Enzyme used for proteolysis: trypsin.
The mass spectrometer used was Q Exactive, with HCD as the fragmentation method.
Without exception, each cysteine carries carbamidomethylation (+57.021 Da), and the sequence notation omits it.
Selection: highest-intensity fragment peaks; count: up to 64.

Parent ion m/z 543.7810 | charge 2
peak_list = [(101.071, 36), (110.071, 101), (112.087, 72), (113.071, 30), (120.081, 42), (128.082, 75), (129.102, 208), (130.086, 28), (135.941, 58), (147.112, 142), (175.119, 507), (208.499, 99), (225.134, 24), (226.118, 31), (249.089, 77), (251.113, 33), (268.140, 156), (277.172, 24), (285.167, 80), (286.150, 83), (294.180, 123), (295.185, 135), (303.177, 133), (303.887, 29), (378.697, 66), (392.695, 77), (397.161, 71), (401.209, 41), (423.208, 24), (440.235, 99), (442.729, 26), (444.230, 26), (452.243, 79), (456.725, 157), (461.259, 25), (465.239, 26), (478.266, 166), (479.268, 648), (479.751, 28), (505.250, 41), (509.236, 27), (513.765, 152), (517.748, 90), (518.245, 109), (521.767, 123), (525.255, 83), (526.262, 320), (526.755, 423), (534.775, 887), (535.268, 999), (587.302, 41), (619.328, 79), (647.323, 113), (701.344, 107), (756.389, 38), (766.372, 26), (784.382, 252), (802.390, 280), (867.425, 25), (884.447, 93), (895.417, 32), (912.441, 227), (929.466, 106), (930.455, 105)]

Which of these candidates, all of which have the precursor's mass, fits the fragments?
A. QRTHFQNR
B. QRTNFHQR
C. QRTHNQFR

QRTNFHQR, listed as B. Ion matches (b and y): 7 for A, 13 for B and 7 for C.

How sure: near certain, 99%
Labelled peaks:
a1	101.071
Imm-H	110.071
Imm-R-17	112.087
Imm-F	120.081
y1	175.119
b2-17	268.140
b2	285.167
y2-17	286.150
y2	303.177
b6^2	392.695
y3-17	423.208
y3	440.235
b7^2	456.725
y7^2	479.751
parent-18^2	534.775
parent-17^2	535.268
y4	587.302
a5	619.328
b5	647.323
y5	701.344
a6	756.389
b6-18	766.372
b6	784.382
y6	802.390
a7	884.447
b7-17	895.417
b7	912.441